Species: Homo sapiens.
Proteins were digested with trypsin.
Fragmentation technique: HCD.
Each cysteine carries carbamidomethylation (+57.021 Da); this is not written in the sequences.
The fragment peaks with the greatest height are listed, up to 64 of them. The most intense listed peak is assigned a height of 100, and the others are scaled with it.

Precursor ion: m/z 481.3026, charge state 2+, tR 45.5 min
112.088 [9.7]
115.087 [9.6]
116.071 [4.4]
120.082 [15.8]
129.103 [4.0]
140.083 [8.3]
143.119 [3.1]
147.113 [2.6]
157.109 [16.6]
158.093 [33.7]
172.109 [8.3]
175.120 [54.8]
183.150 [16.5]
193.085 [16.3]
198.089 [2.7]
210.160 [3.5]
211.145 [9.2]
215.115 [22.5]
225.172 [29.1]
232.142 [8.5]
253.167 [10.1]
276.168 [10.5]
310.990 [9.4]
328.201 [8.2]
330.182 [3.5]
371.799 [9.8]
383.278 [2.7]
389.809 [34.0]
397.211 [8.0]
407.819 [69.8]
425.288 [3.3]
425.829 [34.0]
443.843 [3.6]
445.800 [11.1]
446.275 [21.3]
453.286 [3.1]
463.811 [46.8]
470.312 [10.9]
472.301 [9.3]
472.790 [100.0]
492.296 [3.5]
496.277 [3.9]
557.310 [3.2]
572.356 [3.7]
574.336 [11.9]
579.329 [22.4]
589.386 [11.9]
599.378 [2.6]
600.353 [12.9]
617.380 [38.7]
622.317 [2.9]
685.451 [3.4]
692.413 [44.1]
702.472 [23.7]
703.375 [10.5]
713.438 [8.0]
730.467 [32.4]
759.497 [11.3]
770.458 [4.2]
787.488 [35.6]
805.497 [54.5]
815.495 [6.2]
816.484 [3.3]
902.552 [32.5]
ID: RLLSFLGR (very high)
Modified residues: none; Precursor error: +3.9 ppm; Explained intensity: 57%; From protein: Magnesium transporter MRS2 homolog, mitochondrial (MRS2, Q9HD23); Protein positions: 391-398; Species: Homo sapiens; Measured neutral mass: 960.591 Da; Residues whose order the peaks leave open: none
Matched peaks: {"175.120": "y1 +R", "232.142": "y2 +G", "492.296": "y4 +FL", "579.329": "y5 +S", "692.413": "y6 +L", "805.497": "y7 +L", "383.278": "b3 +RLL", "470.312": "b4 +S", "617.380": "b5 +F", "730.467": "b6 +L", "787.488": "b7 +G", "157.109": "y1-H2O", "158.093": "y1-NH3", "215.115": "y2-NH3", "328.201": "y3-NH3", "253.167": "b2-NH3", "453.286": "b4-NH3", "600.353": "b5-NH3", "713.438": "b6-NH3", "770.458": "b7-NH3", "589.386": "a5", "702.472": "a6", "759.497": "a7", "472.301": "parent-H2O++", "472.790": "parent-NH3++", "112.088": "imm R-NH3", "120.082": "imm F"}